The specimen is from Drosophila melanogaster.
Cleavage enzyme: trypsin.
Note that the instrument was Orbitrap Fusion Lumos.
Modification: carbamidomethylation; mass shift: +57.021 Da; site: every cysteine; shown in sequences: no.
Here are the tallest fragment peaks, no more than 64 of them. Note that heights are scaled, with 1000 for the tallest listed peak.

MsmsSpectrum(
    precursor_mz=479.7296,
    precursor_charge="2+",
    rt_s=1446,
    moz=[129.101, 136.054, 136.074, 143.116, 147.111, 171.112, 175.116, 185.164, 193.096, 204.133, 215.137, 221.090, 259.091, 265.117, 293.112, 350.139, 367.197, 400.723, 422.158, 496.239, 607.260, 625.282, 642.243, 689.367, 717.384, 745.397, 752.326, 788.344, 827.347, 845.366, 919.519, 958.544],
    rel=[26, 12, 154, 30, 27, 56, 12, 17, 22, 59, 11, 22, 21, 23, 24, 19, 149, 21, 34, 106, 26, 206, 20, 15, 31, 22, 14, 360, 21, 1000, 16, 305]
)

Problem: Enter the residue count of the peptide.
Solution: 8 residues long.

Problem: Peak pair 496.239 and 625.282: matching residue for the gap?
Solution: Taking the difference yields 129.043, in agreement with glutamate (E), residue mass 129.043.

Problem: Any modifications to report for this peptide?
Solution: Negative.

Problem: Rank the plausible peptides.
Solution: LGYEEYGK, 0.99

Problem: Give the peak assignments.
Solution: 147.111 y1 +K | 204.133 y2 +G | 367.197 y3 +Y | 496.239 y4 +E | 625.282 y5 +E | 788.344 y6 +Y | 845.366 y7 +G | 171.112 b2 +LG | 129.101 y1-18 | 827.347 y7-18 | 143.116 a2 | 193.096 internal GY-28 | 221.090 internal GY | 259.091 internal EE | 265.117 internal YE-28 | 293.112 internal YE | 422.158 internal YEE | 136.074 Y immonium

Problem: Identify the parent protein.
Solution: LP18708p (nocte, Q9W2U7), residues 1229 to 1236.

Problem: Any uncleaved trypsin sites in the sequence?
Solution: No site was missed.